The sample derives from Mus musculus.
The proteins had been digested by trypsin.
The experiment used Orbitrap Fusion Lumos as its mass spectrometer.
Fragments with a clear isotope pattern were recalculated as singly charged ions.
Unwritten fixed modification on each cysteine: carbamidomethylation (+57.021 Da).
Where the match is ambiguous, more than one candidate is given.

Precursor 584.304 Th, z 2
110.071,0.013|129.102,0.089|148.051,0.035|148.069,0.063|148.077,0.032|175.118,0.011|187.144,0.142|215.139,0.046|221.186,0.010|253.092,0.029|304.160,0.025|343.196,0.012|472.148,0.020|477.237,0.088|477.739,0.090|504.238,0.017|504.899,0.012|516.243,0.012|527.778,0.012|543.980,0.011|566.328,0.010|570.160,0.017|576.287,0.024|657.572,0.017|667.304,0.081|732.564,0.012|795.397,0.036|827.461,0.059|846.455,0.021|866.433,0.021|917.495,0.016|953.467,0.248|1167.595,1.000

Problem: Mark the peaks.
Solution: y1 +R at 175.118, y2 +E at 304.160, y4 +AE at 504.238, y5 +Y at 667.304, y6 +K at 795.397, y7 +A at 866.433, y8 +S at 953.467, y8^2+ at 477.237, b2 +TI at 215.139, a2 at 187.144, parent at 1167.595, y8^2+ M+1 at 477.739

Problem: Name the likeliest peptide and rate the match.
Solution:
#1 TISAKYAEER (confidence 99%)